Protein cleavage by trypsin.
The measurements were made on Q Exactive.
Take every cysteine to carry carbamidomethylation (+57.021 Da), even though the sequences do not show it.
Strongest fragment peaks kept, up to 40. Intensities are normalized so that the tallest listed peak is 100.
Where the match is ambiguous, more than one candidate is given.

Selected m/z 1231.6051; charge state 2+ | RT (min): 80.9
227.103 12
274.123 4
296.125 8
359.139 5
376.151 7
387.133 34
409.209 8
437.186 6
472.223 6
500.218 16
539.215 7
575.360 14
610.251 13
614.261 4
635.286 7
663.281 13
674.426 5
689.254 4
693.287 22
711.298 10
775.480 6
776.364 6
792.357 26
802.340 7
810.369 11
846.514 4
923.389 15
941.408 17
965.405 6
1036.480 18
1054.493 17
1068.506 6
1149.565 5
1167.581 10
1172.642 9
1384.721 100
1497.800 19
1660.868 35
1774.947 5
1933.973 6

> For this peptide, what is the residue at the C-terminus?
It is lysine (K).

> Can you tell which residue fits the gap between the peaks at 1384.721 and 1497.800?
The peaks are 113.079 apart, matching leucine or isoleucine (L/I) with residue mass 113.084.

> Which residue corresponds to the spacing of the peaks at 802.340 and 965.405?
The residue mass of tyrosine (Y) is 163.063, which matches the gap of 163.065.

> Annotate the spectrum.
575.360 (y5+), 674.426 (y6+), 775.480 (y7+), 846.514 (y8+), 1172.642 (y10+), 1384.721 (y12+), 1497.800 (y13+), 1660.868 (y14+), 1933.973 (y16+), 689.254 (b6+), 802.340 (b7+), 965.405 (b8+), 227.103 (internal PE), 274.123 (internal CI), 376.151 (internal PDY), 387.133 (internal PEC), 437.186 (internal CIY), 500.218 (internal PECI), 539.215 (internal PDYY), 610.251 (internal PDYYA), 663.281 (internal PECIY), 711.298 (internal PDYYAT), 776.364 (internal PECIYL)

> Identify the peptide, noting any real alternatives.
1. STNPECIYLPDYYATVMLIAK (prob. 0.99)

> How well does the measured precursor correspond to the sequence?
theoretical_mz=1231.6027; error=+1.9 ppm.

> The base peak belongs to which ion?
Peak at m/z 1384.721, assigned y12+: the last 12 residues (PDYYATVMLIAK), charge 1+.

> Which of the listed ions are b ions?
b6, b7 and b8.